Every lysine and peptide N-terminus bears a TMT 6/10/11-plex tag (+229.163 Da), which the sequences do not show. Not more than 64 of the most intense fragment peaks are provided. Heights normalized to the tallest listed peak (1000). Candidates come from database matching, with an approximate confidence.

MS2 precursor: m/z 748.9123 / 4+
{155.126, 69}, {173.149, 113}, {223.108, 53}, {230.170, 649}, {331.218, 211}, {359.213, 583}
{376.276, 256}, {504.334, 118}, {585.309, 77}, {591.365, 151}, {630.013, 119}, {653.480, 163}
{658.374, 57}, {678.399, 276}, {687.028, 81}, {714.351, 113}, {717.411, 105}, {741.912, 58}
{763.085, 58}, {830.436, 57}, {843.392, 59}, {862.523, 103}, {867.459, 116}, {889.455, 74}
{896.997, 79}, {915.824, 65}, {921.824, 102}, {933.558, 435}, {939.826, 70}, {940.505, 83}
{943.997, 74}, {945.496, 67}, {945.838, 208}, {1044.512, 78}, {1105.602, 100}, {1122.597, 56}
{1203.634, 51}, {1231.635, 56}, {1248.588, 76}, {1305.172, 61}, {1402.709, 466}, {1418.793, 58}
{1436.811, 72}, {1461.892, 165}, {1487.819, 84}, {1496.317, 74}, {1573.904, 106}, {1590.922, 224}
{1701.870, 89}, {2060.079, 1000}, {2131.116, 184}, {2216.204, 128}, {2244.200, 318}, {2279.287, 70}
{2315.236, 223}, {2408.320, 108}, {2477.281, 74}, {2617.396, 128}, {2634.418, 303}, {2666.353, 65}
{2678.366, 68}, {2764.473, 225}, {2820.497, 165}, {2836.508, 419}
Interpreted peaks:
- b12, 2060.079
- cleaved tag, 230.170
- b1, 359.213
- b8, 1402.709
- y7, 933.558
- b14, 2244.200
- y18, 2634.418
- y4, 678.399
- y1, 376.276
- y11, 1590.922
- b15, 2315.236
- a1, 331.218
- b13, 2131.116
- y3, 591.365
- a14, 2216.204
- b10(3+), 630.013
- y2, 504.334
- b4, 714.351
- y16, 2408.320
- y11-NH3, 1573.904
- y14(3+), 717.411
- y6, 862.523
- y9, 1105.602
- y13(2+), 896.997
- b3, 585.309
- y15, 2279.287
- b5, 843.392
- DQKG internal, 658.374
- b17(3+), 830.436
- b14(2+), 1122.597
First choice: EPEEEKSDQKGDALASSQK
Certainty: very high, 99%
Close rivals: n/a
PTMs: only the fixed ones | Molecular formula: C116[13C]16H218N28[15N]4O45 | Intensity explained: 66% | Cleavages seen: 14 of 18 | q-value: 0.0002 | Observed mass: 2991.620 Da

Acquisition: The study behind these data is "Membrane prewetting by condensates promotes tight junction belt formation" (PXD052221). Organism: Canis lupus familiaris. Experimental condition: strain: MDCK-II. Digestion enzyme: trypsin. Source instrument: Orbitrap Fusion Lumos.